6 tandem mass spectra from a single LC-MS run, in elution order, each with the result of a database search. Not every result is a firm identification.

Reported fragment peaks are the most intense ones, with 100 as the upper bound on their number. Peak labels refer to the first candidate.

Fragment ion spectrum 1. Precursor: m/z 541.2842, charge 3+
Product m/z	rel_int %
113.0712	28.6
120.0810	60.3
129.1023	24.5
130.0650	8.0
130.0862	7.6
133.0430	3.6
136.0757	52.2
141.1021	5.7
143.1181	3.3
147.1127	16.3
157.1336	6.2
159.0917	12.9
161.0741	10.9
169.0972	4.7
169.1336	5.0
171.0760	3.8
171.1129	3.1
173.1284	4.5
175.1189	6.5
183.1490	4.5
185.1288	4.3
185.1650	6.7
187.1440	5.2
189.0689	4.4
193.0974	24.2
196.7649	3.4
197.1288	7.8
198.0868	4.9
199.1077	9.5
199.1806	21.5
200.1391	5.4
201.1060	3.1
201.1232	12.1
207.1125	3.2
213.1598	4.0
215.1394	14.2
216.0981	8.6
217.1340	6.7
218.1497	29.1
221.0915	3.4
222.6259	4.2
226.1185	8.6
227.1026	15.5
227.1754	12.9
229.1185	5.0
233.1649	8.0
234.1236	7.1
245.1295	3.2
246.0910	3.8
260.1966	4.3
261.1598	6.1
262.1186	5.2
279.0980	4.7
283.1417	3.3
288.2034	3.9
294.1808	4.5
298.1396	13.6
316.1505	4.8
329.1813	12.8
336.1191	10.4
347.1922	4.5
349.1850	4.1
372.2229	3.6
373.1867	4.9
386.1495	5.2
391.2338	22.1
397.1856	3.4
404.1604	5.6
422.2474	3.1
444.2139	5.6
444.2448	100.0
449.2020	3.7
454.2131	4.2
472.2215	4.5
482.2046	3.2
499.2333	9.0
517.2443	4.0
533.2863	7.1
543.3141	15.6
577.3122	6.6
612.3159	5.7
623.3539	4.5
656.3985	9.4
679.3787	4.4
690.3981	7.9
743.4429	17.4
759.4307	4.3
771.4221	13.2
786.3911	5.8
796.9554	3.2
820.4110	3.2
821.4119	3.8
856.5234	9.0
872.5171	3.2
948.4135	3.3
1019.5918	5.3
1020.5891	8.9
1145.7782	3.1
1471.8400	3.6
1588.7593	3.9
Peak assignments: 147.1127 y(1) +K, 218.1497 y(2) +A, 347.1922 y(3) +E, 444.2448 y(4) +P, 222.6259 y(4) 2+, 543.3141 y(5) +V, 656.3985 y(6) +L, 771.4221 y(7) +D, 189.0689 b(2) +GM, 404.1604 b(4) +NT, 517.2443 b(5) +L, 129.1023 y(1)-H2O, 130.0862 y(1)-NH3, 200.1391 y(2)-H2O, 201.1232 y(2)-NH3, 329.1813 y(3)-H2O, 386.1495 b(4)-H2O, 499.2333 b(5)-H2O, 612.3159 b(6)-H2O, 948.4135 b(9)-NH3, 161.0741 a(2), 298.1396 PEA internal, 336.1191 GYD internal, 449.2020 IGYD internal, 136.0757 immonium Y
Best hit: GMNTLIGYDLVPEAK picked at isotope +1
Reliability: 0.99

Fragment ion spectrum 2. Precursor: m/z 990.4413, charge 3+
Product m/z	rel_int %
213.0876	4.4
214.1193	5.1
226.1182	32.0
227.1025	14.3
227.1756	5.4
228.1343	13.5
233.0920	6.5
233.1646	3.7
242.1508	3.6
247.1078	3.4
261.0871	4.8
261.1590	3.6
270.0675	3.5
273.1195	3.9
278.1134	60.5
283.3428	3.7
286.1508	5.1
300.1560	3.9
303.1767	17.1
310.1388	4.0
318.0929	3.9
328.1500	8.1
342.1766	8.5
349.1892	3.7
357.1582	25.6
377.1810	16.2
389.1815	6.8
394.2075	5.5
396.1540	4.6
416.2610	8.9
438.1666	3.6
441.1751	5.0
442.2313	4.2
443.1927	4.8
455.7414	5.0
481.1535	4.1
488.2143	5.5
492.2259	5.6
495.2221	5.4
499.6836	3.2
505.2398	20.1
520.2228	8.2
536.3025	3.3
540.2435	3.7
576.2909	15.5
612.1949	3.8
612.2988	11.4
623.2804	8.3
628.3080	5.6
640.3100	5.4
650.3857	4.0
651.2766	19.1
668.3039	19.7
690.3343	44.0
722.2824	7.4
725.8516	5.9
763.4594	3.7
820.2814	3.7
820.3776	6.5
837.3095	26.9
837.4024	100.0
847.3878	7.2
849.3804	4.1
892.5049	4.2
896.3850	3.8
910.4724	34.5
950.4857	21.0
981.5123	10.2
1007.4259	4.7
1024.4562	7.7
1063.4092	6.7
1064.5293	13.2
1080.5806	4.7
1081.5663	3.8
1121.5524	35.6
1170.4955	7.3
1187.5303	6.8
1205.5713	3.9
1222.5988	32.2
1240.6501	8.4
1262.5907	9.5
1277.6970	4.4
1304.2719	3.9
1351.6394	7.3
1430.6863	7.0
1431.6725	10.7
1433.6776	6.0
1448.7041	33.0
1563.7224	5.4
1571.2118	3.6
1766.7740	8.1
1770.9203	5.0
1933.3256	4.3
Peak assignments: 303.1767 y(2) +QR, 416.2610 y(3) +I, 576.2909 y(4) +C[+57.0215], 690.3343 y(5) +N, 837.4024 y(6) +F, 950.4857 y(7) +I, 1064.5293 y(8) +N, 1121.5524 y(9) +G, 1222.5988 y(10) +T, 1351.6394 y(11) +E, 1448.7041 y(12) +P, 1563.7224 y(13) +D, 278.1134 b(2) +YN, 377.1810 b(3) +V, 505.2398 b(4) +Q, 668.3039 b(5) +Y, 286.1508 y(2)-NH3, 820.3776 y(6)-NH3, 1205.5713 y(10)-NH3, 1430.6863 y(12)-H2O, 1431.6725 y(12)-NH3, 261.0871 b(2)-NH3, 488.2143 b(4)-NH3, 651.2766 b(5)-NH3, 349.1892 a(3), 640.3100 a(5), 213.0876 DP internal, 214.1193 NV internal, 226.1182 PQ internal, 227.1025 PE internal, 228.1343 VQ internal, 233.1646 IF-CO internal, 242.1508 IQ internal, 261.1590 IF internal, 273.1195 TGN internal, 310.1388 PET-H2O internal, 318.0929 SDD internal, 328.1500 PET internal, 342.1766 NVQ internal, 389.1815 QYP internal, 481.1535 YSDD internal, 612.2988 PETGNI internal
Best hit: YNVQYPQM[+15.9949]YSDDPETGNIFNC[+57.0215]IQR picked at isotope +1
Reliability: 0.90

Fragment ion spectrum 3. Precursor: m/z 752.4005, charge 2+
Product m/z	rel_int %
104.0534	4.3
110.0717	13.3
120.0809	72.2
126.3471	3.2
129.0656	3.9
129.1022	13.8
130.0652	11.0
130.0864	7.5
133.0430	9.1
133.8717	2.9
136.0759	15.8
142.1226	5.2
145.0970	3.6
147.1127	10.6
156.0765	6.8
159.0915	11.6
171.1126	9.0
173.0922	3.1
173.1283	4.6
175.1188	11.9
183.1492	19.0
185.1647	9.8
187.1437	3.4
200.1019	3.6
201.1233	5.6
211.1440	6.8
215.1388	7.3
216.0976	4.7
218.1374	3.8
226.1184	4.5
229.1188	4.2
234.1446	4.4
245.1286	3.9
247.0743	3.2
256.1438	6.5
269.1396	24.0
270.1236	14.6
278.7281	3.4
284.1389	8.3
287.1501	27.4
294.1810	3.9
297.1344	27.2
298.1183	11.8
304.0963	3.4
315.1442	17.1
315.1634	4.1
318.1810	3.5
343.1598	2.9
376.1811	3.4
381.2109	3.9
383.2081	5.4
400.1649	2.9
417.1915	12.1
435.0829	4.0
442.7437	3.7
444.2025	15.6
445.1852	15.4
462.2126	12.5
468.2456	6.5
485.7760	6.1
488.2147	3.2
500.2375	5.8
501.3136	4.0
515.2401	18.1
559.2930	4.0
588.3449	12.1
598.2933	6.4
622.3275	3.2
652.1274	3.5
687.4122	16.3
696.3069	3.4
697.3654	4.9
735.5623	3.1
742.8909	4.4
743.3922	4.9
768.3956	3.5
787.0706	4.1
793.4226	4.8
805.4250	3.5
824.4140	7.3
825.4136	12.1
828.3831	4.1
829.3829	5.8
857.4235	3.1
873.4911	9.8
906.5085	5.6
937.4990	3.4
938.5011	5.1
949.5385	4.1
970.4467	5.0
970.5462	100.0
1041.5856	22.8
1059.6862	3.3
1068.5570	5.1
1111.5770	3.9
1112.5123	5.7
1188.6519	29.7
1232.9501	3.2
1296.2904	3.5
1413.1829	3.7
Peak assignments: 175.1188 y(1) +R, 501.3136 y(4) +QVV, 588.3449 y(5) +S, 687.4122 y(6) +V, 873.4911 y(7) +W, 970.5462 y(8) +P, 485.7760 y(8) 2+, 1041.5856 y(9) +A, 1188.6519 y(10) +F, 315.1442 b(2) +QW, 462.2126 b(3) +F, 297.1344 b(2)-H2O, 298.1183 b(2)-NH3, 444.2025 b(3)-H2O, 445.1852 b(3)-NH3, 515.2401 b(4)-H2O, 287.1501 a(2), 742.8909 prec-H2O 2+, 216.0976 SQ internal, 256.1438 PW-CO internal, 284.1389 PW internal, 315.1634 VSQ internal, 383.2081 PWV internal, 598.2933 PWVSQ internal, 697.3654 PWVSQV internal, 120.0809 immonium F, 159.0915 immonium W, 743.3922 prec-H2O 2+ isotope
Best hit: QWFAPWVSQVVR picked at isotope +1
Reliability: 0.99

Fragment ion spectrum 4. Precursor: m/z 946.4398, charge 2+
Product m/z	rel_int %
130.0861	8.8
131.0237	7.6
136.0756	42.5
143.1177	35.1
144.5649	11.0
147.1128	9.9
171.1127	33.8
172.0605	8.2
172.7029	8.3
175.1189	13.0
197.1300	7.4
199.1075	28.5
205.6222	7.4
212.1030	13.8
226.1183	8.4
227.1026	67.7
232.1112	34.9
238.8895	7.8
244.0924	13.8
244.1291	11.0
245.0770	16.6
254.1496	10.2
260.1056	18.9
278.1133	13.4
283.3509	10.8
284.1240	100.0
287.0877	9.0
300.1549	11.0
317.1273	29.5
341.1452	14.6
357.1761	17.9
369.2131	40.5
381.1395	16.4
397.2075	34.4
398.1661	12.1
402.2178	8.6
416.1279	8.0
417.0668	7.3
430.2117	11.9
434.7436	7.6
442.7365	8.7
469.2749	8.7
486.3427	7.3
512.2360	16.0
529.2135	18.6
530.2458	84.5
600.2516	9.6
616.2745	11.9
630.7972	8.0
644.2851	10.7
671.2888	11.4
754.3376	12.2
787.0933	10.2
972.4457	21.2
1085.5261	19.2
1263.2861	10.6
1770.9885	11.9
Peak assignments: 530.2458 y(5), 644.2851 y(6) +N, 260.1056 b(2) +C[+57.0215]V, 317.1273 b(3) +G, 430.2117 b(4) +I, 616.2745 b(6) +GE, 972.4457 b(10), 1085.5261 b(11) +I, 512.2360 y(5)-H2O, 232.1112 a(2), 402.2178 a(4), 244.0924 DGA internal, 284.1240 PEG internal, 300.1549 IGE internal, 341.1452 NPE internal, 357.1761 GIGE internal, 397.2075 PEGI internal, 398.1661 NPEG internal, 136.0756 immonium Y
Best hit: C[+57.0215]VGIGEIDGAIYNPEGID
Reliability: 0.90

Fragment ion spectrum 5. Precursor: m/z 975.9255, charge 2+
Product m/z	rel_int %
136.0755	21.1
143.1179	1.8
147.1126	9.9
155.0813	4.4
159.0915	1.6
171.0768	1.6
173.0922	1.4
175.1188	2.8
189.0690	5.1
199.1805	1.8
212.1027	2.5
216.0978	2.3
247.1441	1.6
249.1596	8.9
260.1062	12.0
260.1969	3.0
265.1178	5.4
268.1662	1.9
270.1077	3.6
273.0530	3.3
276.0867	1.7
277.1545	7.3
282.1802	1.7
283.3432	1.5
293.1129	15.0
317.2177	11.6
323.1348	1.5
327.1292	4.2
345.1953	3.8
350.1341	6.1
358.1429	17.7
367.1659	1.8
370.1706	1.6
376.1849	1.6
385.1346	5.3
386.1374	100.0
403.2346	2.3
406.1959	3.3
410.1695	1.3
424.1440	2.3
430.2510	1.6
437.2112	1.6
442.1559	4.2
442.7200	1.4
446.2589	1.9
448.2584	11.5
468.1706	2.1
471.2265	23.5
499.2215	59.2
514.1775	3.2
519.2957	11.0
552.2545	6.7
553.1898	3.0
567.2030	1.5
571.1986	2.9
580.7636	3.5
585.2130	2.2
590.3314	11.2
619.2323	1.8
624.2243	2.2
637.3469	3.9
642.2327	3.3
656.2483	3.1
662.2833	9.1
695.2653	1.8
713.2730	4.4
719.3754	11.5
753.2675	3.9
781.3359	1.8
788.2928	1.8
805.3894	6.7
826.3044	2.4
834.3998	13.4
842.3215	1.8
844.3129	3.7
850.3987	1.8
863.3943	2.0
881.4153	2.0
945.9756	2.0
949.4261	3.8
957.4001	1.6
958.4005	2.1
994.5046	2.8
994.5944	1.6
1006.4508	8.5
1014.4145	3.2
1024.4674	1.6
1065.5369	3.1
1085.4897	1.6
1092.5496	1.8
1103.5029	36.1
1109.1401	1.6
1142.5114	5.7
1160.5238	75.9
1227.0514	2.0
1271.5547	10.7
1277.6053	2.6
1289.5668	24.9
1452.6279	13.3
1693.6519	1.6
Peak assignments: 147.1126 y(1) +K, 260.1969 y(2) +I, 317.2177 y(3) +G, 448.2584 y(4) +M, 519.2957 y(5) +A, 590.3314 y(6) +A, 719.3754 y(7) +E, 834.3998 y(8) +D, 949.4261 y(9) +D, 1006.4508 y(10) +G, 1103.5029 y(11) +P, 552.2545 y(11) 2+, 1160.5238 y(12) +G, 580.7636 y(12) 2+, 1289.5668 y(13) +E, 1452.6279 y(14) +Y, 273.0530 b(2) +C[+39.9949]E, 386.1374 b(3) +L, 499.2215 b(4) +L, 662.2833 b(5) +Y, 430.2510 y(4)-H2O, 1085.4897 y(11)-H2O, 1142.5114 y(12)-H2O, 1271.5547 y(13)-H2O, 358.1429 a(3), 471.2265 a(4), 155.0813 GP internal, 189.0690 MG internal, 212.1027 GPG internal, 249.1596 LY-CO internal, 260.1062 AMG internal, 265.1178 YE-CO internal, 270.1077 PGD internal, 277.1545 LY internal, 293.1129 YE internal, 327.1292 GPGD internal, 350.1341 YEG internal, 385.1346 PGDD internal, 406.1959 LYE internal, 514.1775 PGDDE internal, 585.2130 PGDDEA internal, 136.0755 immonium Y
Best hit: C[+39.9949]ELLYEGPGDDEAAMGIK
Reliability: 0.75
Alternative assignments: another sequence or form, probability 0.25

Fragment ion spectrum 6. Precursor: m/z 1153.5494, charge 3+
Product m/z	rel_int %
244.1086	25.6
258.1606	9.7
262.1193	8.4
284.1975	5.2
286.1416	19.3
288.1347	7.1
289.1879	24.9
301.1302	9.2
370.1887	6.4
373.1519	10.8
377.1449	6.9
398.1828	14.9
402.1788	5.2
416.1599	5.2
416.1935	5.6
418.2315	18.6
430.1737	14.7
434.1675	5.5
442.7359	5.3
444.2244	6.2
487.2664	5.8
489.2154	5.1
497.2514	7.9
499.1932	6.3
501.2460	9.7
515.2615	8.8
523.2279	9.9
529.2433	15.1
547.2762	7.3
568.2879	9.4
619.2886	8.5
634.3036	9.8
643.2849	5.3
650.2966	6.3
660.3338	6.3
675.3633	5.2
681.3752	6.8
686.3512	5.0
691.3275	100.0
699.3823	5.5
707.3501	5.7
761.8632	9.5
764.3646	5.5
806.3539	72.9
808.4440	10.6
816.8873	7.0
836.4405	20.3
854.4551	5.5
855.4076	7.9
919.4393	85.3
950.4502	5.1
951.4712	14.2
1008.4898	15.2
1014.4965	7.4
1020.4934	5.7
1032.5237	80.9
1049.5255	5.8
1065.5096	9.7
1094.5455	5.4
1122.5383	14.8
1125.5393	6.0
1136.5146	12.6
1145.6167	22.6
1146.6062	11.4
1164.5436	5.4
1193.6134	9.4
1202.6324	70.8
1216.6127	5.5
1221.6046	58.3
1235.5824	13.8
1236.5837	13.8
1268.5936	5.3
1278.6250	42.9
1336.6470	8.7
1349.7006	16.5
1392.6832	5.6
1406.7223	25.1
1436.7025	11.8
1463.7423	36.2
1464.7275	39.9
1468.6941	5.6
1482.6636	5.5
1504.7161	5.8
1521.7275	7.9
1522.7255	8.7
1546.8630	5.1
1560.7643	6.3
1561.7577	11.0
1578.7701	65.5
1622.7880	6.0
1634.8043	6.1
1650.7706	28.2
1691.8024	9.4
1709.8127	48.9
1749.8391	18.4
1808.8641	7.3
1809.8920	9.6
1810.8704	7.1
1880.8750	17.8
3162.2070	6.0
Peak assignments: 289.1879 y(3) +AAK, 418.2315 y(4) +E, 547.2762 y(5) +E, 634.3036 y(6) +S, 691.3275 y(7) +G, 806.3539 y(8) +D, 919.4393 y(9) +L, 1032.5237 y(10) +L, 1145.6167 y(11) +L, 1202.6324 y(12) +G, 1349.7006 y(13) +F, 1406.7223 y(14) +G, 1463.7423 y(15) +G, 416.1935 b(4), 515.2615 b(5) +V, 699.3823 b(7) +AL, 836.4405 b(8) +H, 951.4712 b(9) +N[+0.9840], 1008.4898 b(10) +G, 1065.5096 b(11) +G, 1122.5383 b(12) +G, 1221.6046 b(13) +V, 1278.6250 b(14) +G, 1521.7275 b(16) +WG, 1650.7706 b(17) +E, 1749.8391 b(18) +V, 1880.8750 b(19) +M, 1560.7643 y(16)-NH3, 1691.8024 y(17)-NH3, 398.1828 b(4)-H2O, 497.2514 b(5)-H2O, 568.2879 b(6)-H2O, 681.3752 b(7)-H2O, 1504.7161 b(16)-NH3, 816.8873 b(17)-H2O 2+, 487.2664 a(5), 808.4440 a(8), 1094.5455 a(12), 1193.6134 a(13), 244.1086 GW internal, 262.1193 GGF internal, 284.1975 VAL internal, 286.1416 GEV internal, 288.1347 TW internal, 301.1302 GWG internal, 373.1519 WGE internal, 402.1788 VMNG internal, 430.1737 GWGE internal, 1522.7255 b(16) isotope, 1561.7577 y(16)-NH3 isotope
Best hit: GATWVALHN[+0.9840]GGGVGWGEVMNGGFGLLLDGSEEAAK picked at isotope +1
Reliability: 0.90

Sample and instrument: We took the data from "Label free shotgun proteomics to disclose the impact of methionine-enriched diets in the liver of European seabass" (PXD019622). Sample: Dicentrarchus labrax. European seabass juveniles were fed plant-based diets with four dietary methionine levels (0.77%, 1%, 1.36% and 1.66% w/w; 1% is the reference diet) for 85 days in triplicate tanks. Liver proteomes of three fish per tank (nine per diet) were compared by label-free shotgun proteomics to assess the hepatic response to methionine supplementation. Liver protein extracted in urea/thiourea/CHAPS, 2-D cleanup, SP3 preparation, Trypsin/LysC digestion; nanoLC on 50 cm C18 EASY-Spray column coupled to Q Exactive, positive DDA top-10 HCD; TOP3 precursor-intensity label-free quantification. Sample details: material: liver; time: 85 days of feeding. The proteins were cleaved with trypsin. Run on Q Exactive.